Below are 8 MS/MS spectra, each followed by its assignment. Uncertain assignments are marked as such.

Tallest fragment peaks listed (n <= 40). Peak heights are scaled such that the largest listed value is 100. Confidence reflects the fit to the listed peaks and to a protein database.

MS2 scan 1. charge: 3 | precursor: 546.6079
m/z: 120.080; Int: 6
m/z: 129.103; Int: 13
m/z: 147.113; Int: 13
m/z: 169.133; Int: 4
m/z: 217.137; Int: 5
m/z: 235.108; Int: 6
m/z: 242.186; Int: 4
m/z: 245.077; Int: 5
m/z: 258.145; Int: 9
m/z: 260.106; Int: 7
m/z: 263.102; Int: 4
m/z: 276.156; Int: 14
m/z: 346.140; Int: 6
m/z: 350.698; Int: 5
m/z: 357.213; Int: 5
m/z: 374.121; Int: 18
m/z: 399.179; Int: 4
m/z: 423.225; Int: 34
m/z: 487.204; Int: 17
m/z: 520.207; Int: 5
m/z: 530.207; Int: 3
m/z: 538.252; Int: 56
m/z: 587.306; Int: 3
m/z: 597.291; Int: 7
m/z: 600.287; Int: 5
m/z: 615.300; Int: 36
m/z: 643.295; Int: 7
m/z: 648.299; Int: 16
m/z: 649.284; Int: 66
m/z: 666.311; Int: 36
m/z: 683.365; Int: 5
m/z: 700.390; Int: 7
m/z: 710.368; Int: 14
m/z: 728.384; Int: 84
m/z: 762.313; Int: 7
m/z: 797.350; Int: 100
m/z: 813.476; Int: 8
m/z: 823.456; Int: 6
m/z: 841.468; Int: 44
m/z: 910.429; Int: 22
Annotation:
y1 147.113
y2 276.156
y3 423.225
y4 538.252
y5 666.311
y6 797.350
y6++ 399.179
y7 910.429
b2 242.186
b3 357.213
b5 615.300
b6 728.384
b7 841.468
y1-H2O 129.103
y2-H2O 258.145
y5-H2O 648.299
y5-NH3 649.284
b5-H2O 597.291
b6-H2O 710.368
b7-H2O 823.456
a5 587.306
a6 700.390
a7 813.476
int. N(deam)F-CO 235.108
int. DE 245.077
int. MQ 260.106
int. N(deam)F 263.102
int. DEE 374.121
int. DEEL 487.204
int. QN(deam)FE 520.207
imm F 120.080
ID: LKDEELLMQN(deam)FEK (prob. 99%)
Mass error: +0.0 ppm | Intensity explained: 93% | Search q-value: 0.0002 | Order taken from the database: L1-K2

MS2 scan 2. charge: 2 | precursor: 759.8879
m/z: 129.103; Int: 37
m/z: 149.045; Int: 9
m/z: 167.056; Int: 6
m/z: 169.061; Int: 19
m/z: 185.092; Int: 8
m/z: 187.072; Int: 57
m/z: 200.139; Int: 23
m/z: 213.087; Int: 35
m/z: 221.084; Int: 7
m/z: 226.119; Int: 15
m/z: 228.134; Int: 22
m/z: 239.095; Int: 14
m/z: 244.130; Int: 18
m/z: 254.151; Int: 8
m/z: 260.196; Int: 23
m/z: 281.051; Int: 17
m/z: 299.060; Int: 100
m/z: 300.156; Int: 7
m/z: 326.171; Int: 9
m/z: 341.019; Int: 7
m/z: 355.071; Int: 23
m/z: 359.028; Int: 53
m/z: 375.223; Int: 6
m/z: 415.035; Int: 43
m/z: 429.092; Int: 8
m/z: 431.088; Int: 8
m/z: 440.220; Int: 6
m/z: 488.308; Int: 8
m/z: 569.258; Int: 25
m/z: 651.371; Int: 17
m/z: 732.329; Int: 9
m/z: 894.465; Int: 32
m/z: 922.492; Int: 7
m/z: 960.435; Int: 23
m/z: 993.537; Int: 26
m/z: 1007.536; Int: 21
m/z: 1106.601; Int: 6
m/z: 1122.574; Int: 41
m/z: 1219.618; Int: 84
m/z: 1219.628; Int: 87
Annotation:
y2 260.196
y3 375.223
y4 488.308
y5 651.371
y7 894.465
y8 1007.536
y9 1122.574
y10 1219.618
b2 187.072
b3 300.156
b2-H2O 169.061
int. LPD 326.171
int. PDLN(deam)Q 569.258
ID: EGLPDLN(deam)QYLDKL (prob. 85%); else EGLPDLNQ(deam)YLDKL (prob. 15%)
The site of the modification is ambiguous.
Mass error: -0.1 ppm | Intensity explained: 36% | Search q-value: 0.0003 | Order taken from the database: E1-G2, N7-Q8, K12-L13

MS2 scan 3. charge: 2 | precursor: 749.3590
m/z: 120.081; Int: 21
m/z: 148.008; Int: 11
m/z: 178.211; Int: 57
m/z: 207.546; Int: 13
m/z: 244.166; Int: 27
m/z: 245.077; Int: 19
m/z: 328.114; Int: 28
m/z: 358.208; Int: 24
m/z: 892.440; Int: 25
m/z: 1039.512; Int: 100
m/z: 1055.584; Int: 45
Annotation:
y2 244.166
y3 358.208
y7 892.440
y8 1039.512
b2 245.077
b3-H2O 328.114
imm F 120.081
ID: EDTLFEYLENPK (prob. 90%)
Mass error: -0.0 ppm | Intensity explained: 66% | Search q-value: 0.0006 | Order taken from the database: E1-D2, T3-L4, E6-E9, P11-K12

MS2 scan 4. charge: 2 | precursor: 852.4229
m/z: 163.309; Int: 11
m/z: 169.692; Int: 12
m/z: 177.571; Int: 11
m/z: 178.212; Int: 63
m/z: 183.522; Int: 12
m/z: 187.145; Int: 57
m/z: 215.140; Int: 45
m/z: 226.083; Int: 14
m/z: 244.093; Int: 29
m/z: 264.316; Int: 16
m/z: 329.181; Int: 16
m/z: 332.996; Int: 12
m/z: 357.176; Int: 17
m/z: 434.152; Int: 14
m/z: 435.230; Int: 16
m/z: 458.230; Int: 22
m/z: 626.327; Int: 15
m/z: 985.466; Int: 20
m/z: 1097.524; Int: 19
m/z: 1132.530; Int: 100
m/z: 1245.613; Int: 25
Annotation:
y5 626.327
y8 985.466
y9 1132.530
y10 1245.613
b2 215.140
b3 329.181
b4 458.230
a2 187.145
int. NE-H2O 226.083
int. NE 244.093
int. LNE 357.176
ID: TLNEIFEETHLNDK picked at isotope +1 (prob. 90%)
Intensity explained: 66% | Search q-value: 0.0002 | Order taken from the database: T1-L2, E7-T9, H10-K14

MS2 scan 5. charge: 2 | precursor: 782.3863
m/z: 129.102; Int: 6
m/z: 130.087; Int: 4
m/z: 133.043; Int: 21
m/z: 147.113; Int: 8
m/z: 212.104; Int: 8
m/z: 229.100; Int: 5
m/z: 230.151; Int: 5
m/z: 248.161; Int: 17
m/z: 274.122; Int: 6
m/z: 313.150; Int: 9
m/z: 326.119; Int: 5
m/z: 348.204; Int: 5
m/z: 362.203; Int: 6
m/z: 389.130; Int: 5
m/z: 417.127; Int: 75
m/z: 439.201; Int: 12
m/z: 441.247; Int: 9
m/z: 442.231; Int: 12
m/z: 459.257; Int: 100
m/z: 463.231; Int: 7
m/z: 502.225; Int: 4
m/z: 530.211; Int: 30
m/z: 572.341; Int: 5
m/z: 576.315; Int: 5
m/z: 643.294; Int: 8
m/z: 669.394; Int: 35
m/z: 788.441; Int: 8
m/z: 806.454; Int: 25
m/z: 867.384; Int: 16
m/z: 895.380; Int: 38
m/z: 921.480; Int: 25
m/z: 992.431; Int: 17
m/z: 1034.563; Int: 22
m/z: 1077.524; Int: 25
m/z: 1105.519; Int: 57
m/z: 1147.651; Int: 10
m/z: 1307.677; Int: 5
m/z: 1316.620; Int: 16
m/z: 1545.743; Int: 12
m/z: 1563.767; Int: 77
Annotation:
y1 147.113
y2 248.161
y3 362.203
y4 459.257
y5 572.341
y6 669.394
y7 806.454
y8 921.480
y9 1034.563
y10 1147.651
y11 1307.677
b3 417.127
b4 530.211
b5 643.294
b7 895.380
b8 992.431
b9 1105.519
b11 1316.620
y1-H2O 129.102
y1-NH3 130.087
y2-H2O 230.151
y4-H2O 441.247
y4-NH3 442.231
y7-H2O 788.441
a2 229.100
a3 389.130
a7 867.384
a9 1077.524
precursor 1563.767
int. PN 212.104
int. IC(cam) 274.122
int. PNT 313.150
int. HPI 348.204
int. LDHP 463.231
imm C(cam) 133.043
ID: C(pyrocam)IC(cam)LLDHPIPNTK (prob. 75%)

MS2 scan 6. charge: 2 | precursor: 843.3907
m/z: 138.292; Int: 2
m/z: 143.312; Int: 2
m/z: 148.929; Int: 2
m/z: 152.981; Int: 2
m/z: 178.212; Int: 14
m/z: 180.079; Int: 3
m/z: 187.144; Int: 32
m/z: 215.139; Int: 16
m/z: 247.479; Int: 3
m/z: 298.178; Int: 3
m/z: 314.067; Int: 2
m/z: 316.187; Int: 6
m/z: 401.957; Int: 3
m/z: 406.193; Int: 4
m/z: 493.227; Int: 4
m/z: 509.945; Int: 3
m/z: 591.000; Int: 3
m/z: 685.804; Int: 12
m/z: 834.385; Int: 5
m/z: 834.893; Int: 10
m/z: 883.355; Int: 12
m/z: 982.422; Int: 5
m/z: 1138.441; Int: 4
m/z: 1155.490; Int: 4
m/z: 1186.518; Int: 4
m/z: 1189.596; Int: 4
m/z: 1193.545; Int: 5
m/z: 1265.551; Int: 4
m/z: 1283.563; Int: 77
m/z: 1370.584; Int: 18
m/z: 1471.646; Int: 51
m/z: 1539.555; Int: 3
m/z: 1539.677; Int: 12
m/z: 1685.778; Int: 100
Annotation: nothing assigned
ID: no reliable match

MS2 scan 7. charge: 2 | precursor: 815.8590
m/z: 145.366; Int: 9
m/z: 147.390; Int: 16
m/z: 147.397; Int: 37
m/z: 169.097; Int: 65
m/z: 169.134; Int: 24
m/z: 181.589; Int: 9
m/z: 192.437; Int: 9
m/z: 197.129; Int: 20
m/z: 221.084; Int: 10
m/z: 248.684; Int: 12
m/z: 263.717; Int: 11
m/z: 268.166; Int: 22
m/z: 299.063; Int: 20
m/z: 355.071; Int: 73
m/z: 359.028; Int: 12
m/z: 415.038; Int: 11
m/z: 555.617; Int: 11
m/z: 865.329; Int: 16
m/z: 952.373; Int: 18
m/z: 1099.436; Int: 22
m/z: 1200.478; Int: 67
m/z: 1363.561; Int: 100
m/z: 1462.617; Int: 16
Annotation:
y7 865.329
y8 952.373
y9 1099.436
y10 1200.478
y11 1363.561
y12 1462.617
b2 169.097
b3 268.166
int. PV-CO 169.134
int. PV 197.129
ID: APVYTFSDDEEETK (prob. 90%)
Mass error: -0.7 ppm | Intensity explained: 60% | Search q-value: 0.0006 | Order taken from the database: A1-P2, D8-K14

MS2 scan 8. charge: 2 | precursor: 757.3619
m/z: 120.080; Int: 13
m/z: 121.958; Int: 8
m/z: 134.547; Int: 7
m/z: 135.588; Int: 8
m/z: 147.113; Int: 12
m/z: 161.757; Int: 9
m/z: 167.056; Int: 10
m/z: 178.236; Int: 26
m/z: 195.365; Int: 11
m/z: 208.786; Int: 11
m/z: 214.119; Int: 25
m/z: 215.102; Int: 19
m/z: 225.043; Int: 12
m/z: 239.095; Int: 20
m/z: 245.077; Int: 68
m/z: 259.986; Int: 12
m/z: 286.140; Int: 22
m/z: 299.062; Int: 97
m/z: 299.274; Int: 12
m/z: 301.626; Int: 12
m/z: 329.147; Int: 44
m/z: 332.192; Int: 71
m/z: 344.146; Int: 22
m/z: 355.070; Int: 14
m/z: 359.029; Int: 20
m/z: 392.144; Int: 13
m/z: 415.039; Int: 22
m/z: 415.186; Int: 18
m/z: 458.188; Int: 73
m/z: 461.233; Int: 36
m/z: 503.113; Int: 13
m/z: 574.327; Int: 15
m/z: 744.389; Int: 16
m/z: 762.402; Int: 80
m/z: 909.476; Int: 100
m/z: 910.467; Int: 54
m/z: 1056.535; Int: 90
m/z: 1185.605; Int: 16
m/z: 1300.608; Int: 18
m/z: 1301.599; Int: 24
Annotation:
y1 147.113
y3 332.192
y4 461.233
y5 574.327
y7 762.402
y8 909.476
y9 1056.535
y11 1300.608
b2 214.119
b3 329.147
b4 458.188
y7-H2O 744.389
int. VD 215.102
int. DE 245.077
int. VDE 344.146
int. DEF 392.144
imm F 120.080
ID: (carb)-AVDEFFSTLEGQK (prob. 90%)
Mass error: -0.3 ppm | Intensity explained: 61% | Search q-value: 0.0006 | Order taken from the database: A1-V2, S7-T8, G11-Q12

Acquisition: The study's record names Spodoptera frugiperda and Trichoplusia ni. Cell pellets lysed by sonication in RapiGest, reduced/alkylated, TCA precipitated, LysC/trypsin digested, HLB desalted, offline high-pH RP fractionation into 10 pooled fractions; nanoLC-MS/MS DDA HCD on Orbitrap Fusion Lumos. Peptides were generated by digestion with trypsin. Note that fragments of known charge are reported as if singly charged.